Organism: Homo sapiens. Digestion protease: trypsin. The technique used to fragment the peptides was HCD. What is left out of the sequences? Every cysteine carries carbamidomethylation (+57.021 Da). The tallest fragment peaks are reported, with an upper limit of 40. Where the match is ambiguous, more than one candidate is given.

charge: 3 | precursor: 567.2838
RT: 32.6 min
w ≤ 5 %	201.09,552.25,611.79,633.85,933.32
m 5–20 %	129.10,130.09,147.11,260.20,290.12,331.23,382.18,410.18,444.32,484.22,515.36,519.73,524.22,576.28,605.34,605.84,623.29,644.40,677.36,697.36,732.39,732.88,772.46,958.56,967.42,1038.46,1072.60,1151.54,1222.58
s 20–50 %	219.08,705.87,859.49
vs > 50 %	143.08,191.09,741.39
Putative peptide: SMAGSGHNVSQEALAIK, probability 99%
Modifications: none
Formula: C70H118N22O25S
Precursor mass error: -3.7 ppm
Intensity explained: 65%
Source protein: CMP-N-acetylneuraminate-beta-galactosamide-alpha-2,3-sialyltransferase 4 (ST3GAL4, Q11206)
Observed mass: 1698.830 Da
What each peak is: 147.11 is y1, 260.20 is y2, 331.23 is y3, 444.32 is y4, 515.36 is y5, 644.40 is y6, 772.46 is y7, 859.49 is y8, 958.56 is y9, 1072.60 is y10, 633.85 is y12²⁺, 677.36 is y13²⁺, 705.87 is y14²⁺, 741.39 is y15²⁺, 219.08 is b2, 290.12 is b3, 129.10 is y1-H2O, 130.09 is y1-NH3, 697.36 is y14-NH3²⁺, 732.39 is y15-H2O²⁺, 732.88 is y15-NH3²⁺, 191.09 is a2, 201.09 is internal EA